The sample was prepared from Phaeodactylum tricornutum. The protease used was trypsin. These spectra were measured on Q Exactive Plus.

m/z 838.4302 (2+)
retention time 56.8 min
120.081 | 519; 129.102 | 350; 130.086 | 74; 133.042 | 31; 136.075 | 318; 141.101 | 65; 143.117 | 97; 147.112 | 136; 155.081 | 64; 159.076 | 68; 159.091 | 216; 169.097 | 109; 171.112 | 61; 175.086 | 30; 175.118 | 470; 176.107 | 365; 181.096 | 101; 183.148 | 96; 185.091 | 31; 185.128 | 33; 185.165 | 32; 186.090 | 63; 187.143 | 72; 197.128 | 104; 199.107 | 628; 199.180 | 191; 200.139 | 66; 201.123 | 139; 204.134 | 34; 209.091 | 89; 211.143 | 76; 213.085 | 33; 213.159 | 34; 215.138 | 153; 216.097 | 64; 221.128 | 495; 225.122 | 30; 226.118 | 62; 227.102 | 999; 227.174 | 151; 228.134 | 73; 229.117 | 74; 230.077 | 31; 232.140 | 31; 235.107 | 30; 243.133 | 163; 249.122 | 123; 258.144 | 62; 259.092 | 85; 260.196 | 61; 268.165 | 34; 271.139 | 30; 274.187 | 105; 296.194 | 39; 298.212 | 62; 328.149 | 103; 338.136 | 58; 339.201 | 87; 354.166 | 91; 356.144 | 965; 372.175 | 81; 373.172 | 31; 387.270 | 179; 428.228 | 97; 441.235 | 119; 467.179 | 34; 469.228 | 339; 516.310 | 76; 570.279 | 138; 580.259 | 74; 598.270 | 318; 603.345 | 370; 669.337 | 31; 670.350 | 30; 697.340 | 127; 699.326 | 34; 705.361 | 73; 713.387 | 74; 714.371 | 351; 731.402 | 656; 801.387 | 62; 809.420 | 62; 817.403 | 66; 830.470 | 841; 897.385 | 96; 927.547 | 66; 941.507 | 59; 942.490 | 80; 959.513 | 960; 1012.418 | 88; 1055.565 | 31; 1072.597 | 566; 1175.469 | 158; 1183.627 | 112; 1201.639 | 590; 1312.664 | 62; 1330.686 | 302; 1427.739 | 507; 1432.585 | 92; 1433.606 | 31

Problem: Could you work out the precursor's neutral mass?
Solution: 1674.846 Da, which is the difference m/z − 1.00728 multiplied by 2.

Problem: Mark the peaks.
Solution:
mz,ion
175.118,y1 +R
274.187,y2 +V
387.270,y3 +L
516.310,y4 +E
603.345,y5 +S
731.402,y6 +Q
830.470,y7 +V
959.513,y8 +E
1072.597,y9 +L
1201.639,y10 +E
1330.686,y11 +E
1427.739,y12 +P
714.371,y12(2+)
249.122,b2 +FT
713.387,y6-18
941.507,y8-18
942.490,y8-17
1055.565,y9-17
1183.627,y10-18
1312.664,y11-18
705.361,y12-18(2+)
699.326,b6-18
221.128,a2
171.112,internal TP-28
181.096,internal TP-18
185.165,internal LV-28
199.107,internal TP
200.139,internal VQ-28
201.123,internal EV-28
209.091,internal PE-18
213.159,internal LV
215.138,internal EL-28
216.097,internal QS
225.122,internal EL-18
227.102,internal PE
228.134,internal VQ
229.117,internal EV
243.133,internal EL
259.092,internal EE
328.149,internal TPE
338.136,internal PEE-18
354.166,internal EEL-18
356.144,internal PEE
372.175,internal EEL
469.228,internal PEEL
598.270,internal PEELE
697.340,internal PEELEV
120.081,imm F

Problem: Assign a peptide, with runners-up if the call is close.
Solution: FTPEELEVQSELVR [99%]